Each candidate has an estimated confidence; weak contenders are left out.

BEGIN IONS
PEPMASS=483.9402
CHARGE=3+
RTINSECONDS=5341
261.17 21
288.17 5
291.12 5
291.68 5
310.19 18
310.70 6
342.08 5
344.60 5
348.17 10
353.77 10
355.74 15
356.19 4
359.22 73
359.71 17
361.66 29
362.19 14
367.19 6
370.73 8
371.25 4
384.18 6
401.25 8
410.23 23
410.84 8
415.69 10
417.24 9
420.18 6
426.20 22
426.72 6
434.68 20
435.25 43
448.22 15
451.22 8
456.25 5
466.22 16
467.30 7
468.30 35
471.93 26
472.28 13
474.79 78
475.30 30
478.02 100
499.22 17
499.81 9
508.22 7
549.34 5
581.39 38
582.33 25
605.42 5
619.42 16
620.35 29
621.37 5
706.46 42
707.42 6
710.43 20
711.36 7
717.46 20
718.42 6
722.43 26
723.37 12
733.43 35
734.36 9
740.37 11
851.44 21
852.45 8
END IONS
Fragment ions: 288.17 -> y2 +LR | 435.25 -> y3 +F | 291.68 -> y4++ +F | 740.37 -> y6 +GT | 370.73 -> y6++ | 468.30 -> b1 +(+304.21)-Y | 581.39 -> b2 +I | 710.43 -> b3 +E | 384.18 -> b4++ +G | 434.68 -> b5++ +T | 508.22 -> b6++ +F | 417.24 -> y3-H2O | 722.43 -> y6-H2O | 478.02 -> parent-H2O+++ | 711.36 -> b3 13C | 723.37 -> y6-H2O 13C
Top hit: (+304.21)-YIEGTFFLR
Match confidence: 0.99
Mods: a TMTpro tag on the N-terminus
Formula: C64[13C]7H105N13[15N]2O17
Precursor mass error: -0.0 ppm
Intensity explained: 31%
Bond coverage: 7 of 8
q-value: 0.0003
Residues whose order the peaks leave open: L8-R9

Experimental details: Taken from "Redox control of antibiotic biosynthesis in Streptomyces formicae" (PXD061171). Sample species: Streptomyces formicae. Recorded for this sample: material: whole-cell biomass; medium: SFM agar; time: 5 days growth. The enzyme used for digestion was trypsin. Fragmentation by CID; spectra measured on Orbitrap Eclipse. MS2 resolution: low (0.5 m/z tolerance).